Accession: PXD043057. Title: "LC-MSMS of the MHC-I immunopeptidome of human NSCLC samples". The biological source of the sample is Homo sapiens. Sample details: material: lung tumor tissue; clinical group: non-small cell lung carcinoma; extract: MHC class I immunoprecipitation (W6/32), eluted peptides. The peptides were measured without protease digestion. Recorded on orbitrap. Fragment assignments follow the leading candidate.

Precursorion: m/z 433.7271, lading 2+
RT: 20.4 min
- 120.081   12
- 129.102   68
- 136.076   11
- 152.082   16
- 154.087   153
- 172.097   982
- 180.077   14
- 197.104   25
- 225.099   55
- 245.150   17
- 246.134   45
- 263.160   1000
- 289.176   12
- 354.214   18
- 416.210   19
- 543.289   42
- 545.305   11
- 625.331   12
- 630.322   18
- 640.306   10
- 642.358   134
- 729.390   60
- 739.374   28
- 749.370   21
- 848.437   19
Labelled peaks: 197.104 = a2, 225.099 = b2, 354.214 = y3-NH3, 545.305 = y5, 625.331 = y6-NH3, 642.358 = y6, 729.390 = y7, 749.370 = b7
Peptide candidates:
* HSPSSPRV, probability 0.90
Modifications: none
Calculated monoisotopic mass: 865.4406 Da
Share of listed intensity explained: 12%
Bonds covered: 4 of 7
From protein: Tumor protein p53-inducible nuclear protein 1 (TP53INP1, Q96A56)
Location: 152-159
Taxon: Homo sapiens
Precursor neutral mass: 865.440 Da
Order taken from the database: S4-R7